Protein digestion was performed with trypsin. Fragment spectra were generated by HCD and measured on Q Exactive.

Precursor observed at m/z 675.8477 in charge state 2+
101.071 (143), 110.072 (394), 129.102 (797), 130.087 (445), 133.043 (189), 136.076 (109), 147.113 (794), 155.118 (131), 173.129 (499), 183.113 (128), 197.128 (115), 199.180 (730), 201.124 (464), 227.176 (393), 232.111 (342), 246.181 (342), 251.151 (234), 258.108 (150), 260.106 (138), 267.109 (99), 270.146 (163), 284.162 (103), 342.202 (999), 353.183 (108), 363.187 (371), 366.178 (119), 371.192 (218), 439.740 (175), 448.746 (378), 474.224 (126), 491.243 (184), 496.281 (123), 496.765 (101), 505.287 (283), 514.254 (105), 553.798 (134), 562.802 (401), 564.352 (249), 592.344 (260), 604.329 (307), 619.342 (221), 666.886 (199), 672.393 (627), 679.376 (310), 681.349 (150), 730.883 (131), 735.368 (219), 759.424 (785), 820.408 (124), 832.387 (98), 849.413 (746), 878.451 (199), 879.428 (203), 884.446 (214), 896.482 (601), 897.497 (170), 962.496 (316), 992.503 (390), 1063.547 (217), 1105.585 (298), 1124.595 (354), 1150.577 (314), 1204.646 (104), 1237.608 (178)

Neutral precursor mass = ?
The m/z less the proton mass (1.00728), all multiplied by 2, is 1349.681 Da.

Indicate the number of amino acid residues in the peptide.
A total of 12 residues.

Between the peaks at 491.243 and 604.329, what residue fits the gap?
They sit 113.086 apart, and that matches leucine or isoleucine (L/I) (residue mass 113.084).

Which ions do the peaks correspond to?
{"147.11": "y1+ +K", "363.19": "y3+ +SE", "491.24": "y4+ +Q", "604.33": "y5+ +L", "735.37": "y6+ +M", "849.41": "y7+ +N", "962.50": "y8+ +L", "1063.55": "y9+ +T", "1150.58": "y10+ +S", "1237.61": "y11+ +S", "201.12": "b2+ +LS", "129.10": "y1-H2O+", "130.09": "y1-NH3+", "474.22": "y4-NH3+", "832.39": "y7-NH3+", "183.11": "b2-H2O+", "270.15": "b3-H2O+", "371.19": "b4-H2O+", "173.13": "a2+", "101.07": "imm. Q"}

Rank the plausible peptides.
LSSTLNMLQSEK - almost certain, 99%

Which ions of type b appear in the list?
b2.